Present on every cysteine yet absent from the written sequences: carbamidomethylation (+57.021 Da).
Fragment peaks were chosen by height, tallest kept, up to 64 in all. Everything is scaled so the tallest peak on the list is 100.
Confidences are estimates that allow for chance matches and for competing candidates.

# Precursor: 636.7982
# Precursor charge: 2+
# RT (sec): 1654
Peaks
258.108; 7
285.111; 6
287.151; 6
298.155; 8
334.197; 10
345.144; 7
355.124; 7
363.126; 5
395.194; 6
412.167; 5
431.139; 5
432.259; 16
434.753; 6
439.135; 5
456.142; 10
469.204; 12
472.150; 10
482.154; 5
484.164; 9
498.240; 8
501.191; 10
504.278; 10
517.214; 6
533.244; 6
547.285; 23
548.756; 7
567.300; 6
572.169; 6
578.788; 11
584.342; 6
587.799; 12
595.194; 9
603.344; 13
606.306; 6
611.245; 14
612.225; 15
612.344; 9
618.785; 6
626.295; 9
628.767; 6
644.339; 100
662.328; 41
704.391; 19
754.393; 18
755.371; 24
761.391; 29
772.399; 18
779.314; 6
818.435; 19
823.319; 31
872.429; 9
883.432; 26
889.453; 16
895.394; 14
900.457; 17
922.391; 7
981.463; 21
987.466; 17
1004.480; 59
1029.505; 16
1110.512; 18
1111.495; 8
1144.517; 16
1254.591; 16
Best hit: QDEQQPDVWK
Assignment confidence: 99%
Not ruled out: none
Modifications: none | Elemental formula: C55H81N15O20 | Calculated mass: 1271.5782 Da | Precursor error: +2.8 ppm | Matched intensity: 43% | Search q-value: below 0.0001 | Protein: Selenoprotein P N-terminal domain-containing protein (selenop, A0A8C9WXN6) | Protein positions: 116-125 | Precursor neutral mass: 1271.582 Da | Order not shown by the fragments: V8-K10
Marked peaks: y5 at 644.339; b7-H2O at 823.319; y7-NH3 at 883.432; y6-NH3 at 755.371; y4 at 547.285; y6-H2O at 754.393; y6 at 772.399; y7 at 900.457; y9 at 1144.517; y8 at 1029.505; y3 at 432.259; b5-NH3 at 612.225; b5-H2O at 611.245; internal-QQPD at 469.204; b4 at 501.191; b4-NH3 at 484.164; a3 at 345.144; b3-H2O at 355.124; internal-EQ at 258.108; b8-H2O at 922.391

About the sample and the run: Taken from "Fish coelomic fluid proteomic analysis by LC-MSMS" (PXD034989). The protease used was trypsin. What were the spectra measured on? timsTOF Pro.